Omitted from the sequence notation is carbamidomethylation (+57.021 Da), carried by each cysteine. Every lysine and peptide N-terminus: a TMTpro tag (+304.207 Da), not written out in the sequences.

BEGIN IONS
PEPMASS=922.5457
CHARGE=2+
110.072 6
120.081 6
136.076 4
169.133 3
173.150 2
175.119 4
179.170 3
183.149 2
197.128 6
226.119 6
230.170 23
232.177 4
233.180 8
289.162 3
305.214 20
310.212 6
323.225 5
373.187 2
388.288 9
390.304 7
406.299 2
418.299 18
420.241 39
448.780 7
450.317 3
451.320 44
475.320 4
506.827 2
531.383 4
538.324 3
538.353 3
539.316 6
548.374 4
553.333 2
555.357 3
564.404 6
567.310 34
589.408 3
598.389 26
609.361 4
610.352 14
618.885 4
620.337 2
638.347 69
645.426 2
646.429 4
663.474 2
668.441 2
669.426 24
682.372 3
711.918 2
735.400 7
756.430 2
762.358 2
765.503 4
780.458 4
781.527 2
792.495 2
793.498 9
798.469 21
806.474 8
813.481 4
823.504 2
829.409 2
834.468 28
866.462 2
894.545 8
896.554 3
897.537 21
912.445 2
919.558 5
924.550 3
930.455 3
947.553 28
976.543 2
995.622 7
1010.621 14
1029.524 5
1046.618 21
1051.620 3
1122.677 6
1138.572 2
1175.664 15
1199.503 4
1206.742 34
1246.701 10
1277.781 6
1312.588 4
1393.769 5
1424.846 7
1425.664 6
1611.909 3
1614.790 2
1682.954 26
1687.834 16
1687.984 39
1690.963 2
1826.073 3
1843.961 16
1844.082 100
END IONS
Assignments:
120.08	imm. F
169.13	internal PV-CO
197.13	internal PV
305.21	cleaved tag
310.21	internal PVI
420.24	b1
451.32	y1
538.32	internal PVIVE
539.32	a2
567.31	b2
598.39	y2
609.36	internal PVIVEA
610.35	a3
620.34	b3-H2O
638.35	b3
669.43	y3
735.40	b4
780.46	y4-H2O
798.47	y4
806.47	a5
834.47	b5
897.54	y5
919.56	a6
947.55	b6
1010.62	y6
1046.62	b7
1175.66	b8
1206.74	y8
1246.70	b9
1277.78	y9
1393.77	b10
1424.85	y10
1844.08	precursor
Rank 1: DFAPVIVEAFK
Assignment confidence: 99%
Elemental formula: C76[13C]14H140N14[15N]4O22
Precursor error: +1.5 ppm
Matched intensity: 64%
Bonds covered: 10 of 10
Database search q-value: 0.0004
Organism: Python bivittatus
Neutral mass: 1843.077 Da

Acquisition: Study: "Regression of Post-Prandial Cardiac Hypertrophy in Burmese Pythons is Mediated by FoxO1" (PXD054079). The sample was sourced from Python bivittatus. Protease used: trypsin. The mass spectrometer used for acquisition was Q Exactive HF-X. Multiply charged fragments may be listed at their singly charged m/z, since the data were charge-deconvoluted.